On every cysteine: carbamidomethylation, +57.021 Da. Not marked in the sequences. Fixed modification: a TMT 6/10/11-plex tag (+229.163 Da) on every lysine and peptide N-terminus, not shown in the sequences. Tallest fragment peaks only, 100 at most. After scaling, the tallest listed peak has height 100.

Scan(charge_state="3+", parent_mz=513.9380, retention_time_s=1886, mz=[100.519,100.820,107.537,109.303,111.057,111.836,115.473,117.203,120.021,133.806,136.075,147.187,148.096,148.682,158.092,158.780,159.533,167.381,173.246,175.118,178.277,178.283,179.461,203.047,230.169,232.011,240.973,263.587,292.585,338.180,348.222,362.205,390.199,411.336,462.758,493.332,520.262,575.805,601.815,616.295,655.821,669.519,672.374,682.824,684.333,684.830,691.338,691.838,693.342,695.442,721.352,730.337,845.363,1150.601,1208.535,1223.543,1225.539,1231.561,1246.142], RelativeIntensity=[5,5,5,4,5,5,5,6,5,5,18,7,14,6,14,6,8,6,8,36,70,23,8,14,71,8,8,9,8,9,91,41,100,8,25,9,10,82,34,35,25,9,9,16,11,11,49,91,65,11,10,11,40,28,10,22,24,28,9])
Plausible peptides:
1) CPENDKYR [0.99]
PTMs: only the fixed ones
Formula: C60[13C]8H108N16[15N]2O20S
Calculated monoisotopic mass: 1538.7917 Da
Precursor error: +0.3 ppm
Explained intensity: 49%
Bond coverage: 6 of 7
Measured neutral mass: 1538.792 Da
Residues the ladder does not order: P2-E3
Interpreted peaks: y1 at 175.118, y2 at 338.180, y3 at 695.442, y3²⁺ at 348.222, y5²⁺ at 462.758, y7 at 1150.601, y7²⁺ at 575.805, b1 at 390.199, b3 at 616.295, b4 at 730.337, b5 at 845.363, b6²⁺ at 601.815, y1-NH3 at 158.092, a1 at 362.205, immonium Y at 136.075, intact tag at 230.169

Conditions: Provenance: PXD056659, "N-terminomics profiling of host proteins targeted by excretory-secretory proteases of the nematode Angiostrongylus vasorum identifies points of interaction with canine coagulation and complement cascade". Species in the dataset: Canis lupus familiaris and Angiostrongylus vasorum. Conditions of this sample: material: serum; health: healthy; tmt channels: Angiostrongylus vasorum ESP-treated and PBS control, 5 dogs each; extract: post-polymer N-terminal peptides (TAILS). The proteins had been digested by trypsin. The instrument in this experiment was Orbitrap Fusion Lumos; ions were fragmented by HCD.